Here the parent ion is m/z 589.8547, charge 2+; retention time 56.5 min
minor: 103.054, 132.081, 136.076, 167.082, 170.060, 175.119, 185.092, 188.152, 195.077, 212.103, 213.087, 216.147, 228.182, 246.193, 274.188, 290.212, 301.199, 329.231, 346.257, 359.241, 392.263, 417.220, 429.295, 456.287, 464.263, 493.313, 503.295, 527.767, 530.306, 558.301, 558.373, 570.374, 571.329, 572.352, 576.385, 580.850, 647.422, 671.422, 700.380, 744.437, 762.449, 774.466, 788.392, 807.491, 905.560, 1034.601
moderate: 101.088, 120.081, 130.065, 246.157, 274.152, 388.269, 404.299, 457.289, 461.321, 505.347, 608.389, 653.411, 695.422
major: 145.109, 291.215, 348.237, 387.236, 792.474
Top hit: [iTRAQ4plex]-ELPSFLGK[iTRAQ4plex]
How sure: 0.99
Mods: an iTRAQ 4-plex tag on the N-terminus and an iTRAQ 4-plex tag on K8 | Share of listed intensity explained: 55% | Cleavages seen: 7 of 7 | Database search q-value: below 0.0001 | From protein: Protein S100-A4 (S100A4, P26447) | Residues: 41-48 | Species: Homo sapiens
Peak assignments:
| m/z | ion |
|---|---|
| 291.215 | y1 +K[iTRAQ4plex] |
| 348.237 | y2 +G |
| 461.321 | y3 +L |
| 608.389 | y4 +F |
| 695.422 | y5 +S |
| 792.474 | y6 +P |
| 905.560 | y7 +L |
| 274.152 | b1 +[iTRAQ4plex]-E |
| 387.236 | b2 +L |
| 274.188 | y1-NH3 |
| 774.466 | y6-H2O |
| 700.380 | b5-H2O |
| 246.157 | a1 |
| 359.241 | a2 |
| 580.850 | prec-H2O²⁺ |
| 167.082 | internal-PS-H2O |
| 185.092 | internal-PS |
| 120.081 | Imm-F |
| 145.109 | cleaved tag |

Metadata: Sampled organism(s): Homo sapiens. Sample conditions: material: brain vessel tissue; groups in itraq mix: control and three intracranial aneurysm subgroups (pooled). The sample was digested using trypsin. The instrument was LTQ Orbitrap, and the fragmentation method was HCD.